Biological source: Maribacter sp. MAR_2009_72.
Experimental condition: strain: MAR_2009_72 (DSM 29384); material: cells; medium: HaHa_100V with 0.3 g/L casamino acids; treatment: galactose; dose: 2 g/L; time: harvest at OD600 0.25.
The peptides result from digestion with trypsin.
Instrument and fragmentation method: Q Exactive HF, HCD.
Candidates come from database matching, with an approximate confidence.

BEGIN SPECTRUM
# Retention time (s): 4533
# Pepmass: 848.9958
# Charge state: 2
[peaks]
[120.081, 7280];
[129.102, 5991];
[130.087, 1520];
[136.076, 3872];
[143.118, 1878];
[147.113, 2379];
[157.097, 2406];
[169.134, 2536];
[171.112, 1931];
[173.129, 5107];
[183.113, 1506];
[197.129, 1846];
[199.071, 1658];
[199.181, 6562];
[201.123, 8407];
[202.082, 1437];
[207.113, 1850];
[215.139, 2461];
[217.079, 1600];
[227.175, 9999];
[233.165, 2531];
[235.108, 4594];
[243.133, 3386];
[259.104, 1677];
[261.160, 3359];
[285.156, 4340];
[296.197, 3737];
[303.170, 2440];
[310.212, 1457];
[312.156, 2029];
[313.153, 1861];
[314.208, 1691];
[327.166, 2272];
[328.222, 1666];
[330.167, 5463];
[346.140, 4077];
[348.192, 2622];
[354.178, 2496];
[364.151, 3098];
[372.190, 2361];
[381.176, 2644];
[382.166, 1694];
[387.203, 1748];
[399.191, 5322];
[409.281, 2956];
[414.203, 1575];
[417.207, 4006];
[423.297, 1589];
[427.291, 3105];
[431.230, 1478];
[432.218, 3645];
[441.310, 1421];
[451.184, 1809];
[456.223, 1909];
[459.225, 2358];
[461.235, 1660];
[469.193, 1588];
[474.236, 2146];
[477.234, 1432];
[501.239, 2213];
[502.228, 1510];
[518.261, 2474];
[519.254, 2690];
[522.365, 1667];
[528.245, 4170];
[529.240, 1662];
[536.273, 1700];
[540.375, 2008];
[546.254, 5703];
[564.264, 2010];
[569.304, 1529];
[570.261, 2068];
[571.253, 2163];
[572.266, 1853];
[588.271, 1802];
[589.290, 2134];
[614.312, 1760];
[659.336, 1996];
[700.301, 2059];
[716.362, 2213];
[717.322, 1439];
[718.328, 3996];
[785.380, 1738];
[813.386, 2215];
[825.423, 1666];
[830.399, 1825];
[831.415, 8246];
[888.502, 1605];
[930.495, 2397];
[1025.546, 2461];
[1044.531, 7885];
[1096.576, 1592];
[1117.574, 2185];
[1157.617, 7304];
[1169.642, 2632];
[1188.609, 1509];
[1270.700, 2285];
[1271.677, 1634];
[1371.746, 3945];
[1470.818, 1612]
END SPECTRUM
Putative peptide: ILVTLINVLEQNEAK (0.99)
Modified residues: none | Calculated mass: 1695.9771 Da | Error: -0.0 ppm | Matched intensity: 35% | Bonds covered: 10 of 14 | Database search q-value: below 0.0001 | Precursor neutral mass: 1695.977 Da | Residues the ladder does not order: L9-E10, N12-A14
Fragment matches:
m/z 227.18: b2
m/z 201.12: y2-NH3
m/z 831.42: y7
m/z 1044.53: y9
m/z 1157.62: y10
m/z 199.18: a2
m/z 129.10: y1-H2O
m/z 330.17: y3-NH3
m/z 1371.75: y12
m/z 296.20: int. LVT-H2O
m/z 427.29: b4
m/z 409.28: b4-H2O
m/z 930.50: y8
m/z 147.11: y1
m/z 1270.70: y11
m/z 589.29: y5
m/z 540.38: b5
m/z 572.27: y5-NH3
m/z 314.21: int. LVT
m/z 522.37: b5-H2O
m/z 328.22: int. TLI
m/z 461.24: y4
m/z 1470.82: y13
m/z 130.09: y1-NH3
m/z 310.21: int. TLI-H2O